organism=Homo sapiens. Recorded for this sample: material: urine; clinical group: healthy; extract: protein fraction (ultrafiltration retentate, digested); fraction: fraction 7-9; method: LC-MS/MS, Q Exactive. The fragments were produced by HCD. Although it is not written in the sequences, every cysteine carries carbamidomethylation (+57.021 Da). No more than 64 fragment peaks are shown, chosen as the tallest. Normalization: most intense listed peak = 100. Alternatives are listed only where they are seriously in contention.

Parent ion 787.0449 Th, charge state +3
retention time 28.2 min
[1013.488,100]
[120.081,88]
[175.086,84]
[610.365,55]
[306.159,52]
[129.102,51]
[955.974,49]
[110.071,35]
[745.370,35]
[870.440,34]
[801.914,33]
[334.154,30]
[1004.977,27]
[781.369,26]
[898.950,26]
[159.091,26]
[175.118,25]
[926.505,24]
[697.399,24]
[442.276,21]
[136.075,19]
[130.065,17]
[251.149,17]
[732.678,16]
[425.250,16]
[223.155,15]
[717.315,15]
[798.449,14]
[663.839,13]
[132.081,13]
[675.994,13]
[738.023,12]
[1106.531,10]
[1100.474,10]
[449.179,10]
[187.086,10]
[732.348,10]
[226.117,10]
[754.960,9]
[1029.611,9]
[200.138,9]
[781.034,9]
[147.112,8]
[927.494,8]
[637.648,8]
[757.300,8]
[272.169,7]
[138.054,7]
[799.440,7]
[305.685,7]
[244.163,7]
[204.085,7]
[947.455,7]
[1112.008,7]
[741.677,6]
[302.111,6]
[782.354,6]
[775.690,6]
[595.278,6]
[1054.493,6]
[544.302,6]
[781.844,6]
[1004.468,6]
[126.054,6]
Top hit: FWDNGHLYREDQTSPAPGLR
Match confidence: firm, 99%
Next best: none
Modified residues: none
Theoretical neutral mass: 2358.1141 Da
Precursor error: -0.5 ppm
Backbone bonds with an ion: 15 of 19
Protein match: Phosphoinositide-3-kinase-interacting protein 1 (PIK3IP1, Q96FE7)
Species: Homo sapiens
Measured neutral mass: 2358.113 Da
Order not fixed by the main ion series: E10-D11, P15-A16, P17-L19
Annotation:
175.12 → y1
442.28 → y4
610.37 → y6
305.69 → y6++
697.40 → y7
798.45 → y8
926.51 → y9
663.84 → y12++
745.37 → y13++
801.91 → y14++
870.44 → y15++
898.95 → y16++
955.97 → y17++
637.65 → y17+++
1013.49 → y18++
675.99 → y18+++
1106.53 → y19++
738.02 → y19+++
334.15 → b2
449.18 → b3
757.30 → b6
595.28 → b9++
717.32 → b11++
425.25 → y4-NH3
947.46 → y17-NH3++
1004.98 → y18-NH3++
306.16 → a2
781.03 → precursor-H2O+++
781.37 → precursor-NH3+++
223.16 → internal-HL-CO
226.12 → internal-APG
251.15 → internal-HL
302.11 → internal-WD
110.07 → immonium H
120.08 → immonium F
136.08 → immonium Y
159.09 → immonium W